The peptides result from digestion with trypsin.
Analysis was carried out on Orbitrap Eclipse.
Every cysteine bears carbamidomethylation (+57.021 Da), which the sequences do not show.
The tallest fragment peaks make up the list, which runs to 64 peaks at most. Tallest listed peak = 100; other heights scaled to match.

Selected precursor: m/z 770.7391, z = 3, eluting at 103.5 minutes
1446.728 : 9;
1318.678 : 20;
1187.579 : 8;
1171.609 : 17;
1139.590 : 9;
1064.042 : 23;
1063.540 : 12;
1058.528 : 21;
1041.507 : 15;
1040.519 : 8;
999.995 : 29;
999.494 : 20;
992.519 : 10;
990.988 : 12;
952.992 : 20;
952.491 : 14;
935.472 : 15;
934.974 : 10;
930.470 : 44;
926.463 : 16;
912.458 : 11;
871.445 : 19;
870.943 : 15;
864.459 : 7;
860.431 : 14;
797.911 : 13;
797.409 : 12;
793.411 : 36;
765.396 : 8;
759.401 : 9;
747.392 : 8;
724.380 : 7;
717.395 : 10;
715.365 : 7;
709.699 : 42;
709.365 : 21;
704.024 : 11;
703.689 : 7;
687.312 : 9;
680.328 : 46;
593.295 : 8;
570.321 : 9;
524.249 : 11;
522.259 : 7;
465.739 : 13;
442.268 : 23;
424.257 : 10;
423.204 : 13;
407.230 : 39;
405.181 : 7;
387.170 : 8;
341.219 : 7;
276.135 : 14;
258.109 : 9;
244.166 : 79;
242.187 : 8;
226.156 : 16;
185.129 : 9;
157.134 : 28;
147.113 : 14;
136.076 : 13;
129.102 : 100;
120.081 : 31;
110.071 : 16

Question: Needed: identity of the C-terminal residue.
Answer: Residue: lysine (K).

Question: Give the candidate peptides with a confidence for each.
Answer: ALKEQFFQFLQHLSADYPK
Assignment confidence: 99%

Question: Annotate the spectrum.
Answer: {"imm H": 110.071, "imm F": 120.081, "y1-H2O": 129.102, "imm Y": 136.076, "y1": 147.113, "a2": 157.134, "b2": 185.129, "y2-H2O": 226.156, "int. LK": 242.187, "y2": 244.166, "int. EQ": 258.109, "int. QF": 276.135, "int. EQF-H2O": 387.170, "int. EQF": 405.181, "y3": 407.230, "int. QFF": 423.204, "b4-H2O": 424.257, "b4": 442.268, "y8^2": 465.739, "y4": 522.259, "b5": 570.321, "y5": 593.295, "y6": 680.328, "y17^3": 709.365, "y17^3 M+1": 709.699, "y12-NH3^2": 715.365, "b6": 717.395, "b12^2": 759.401, "y7": 793.411, "y13^2": 797.409, "y13^2 M+1": 797.911, "b7": 864.459, "y14^2": 870.943, "y14^2 M+1": 871.445, "y8-H2O": 912.458, "y15-NH3^2": 926.463, "y8": 930.470, "y15^2": 934.974, "y15^2 M+1": 935.472, "b16^2": 952.491, "b16^2 M+1": 952.992, "y16-NH3^2": 990.988, "b8": 992.519, "y16^2": 999.494, "y16^2 M+1": 999.995, "y9-H2O": 1040.519, "y9-NH3": 1041.507, "y9": 1058.528, "y17^2": 1063.540, "y17^2 M+1": 1064.042, "b9": 1139.590, "y10": 1171.609, "y11": 1318.678, "y12": 1446.728}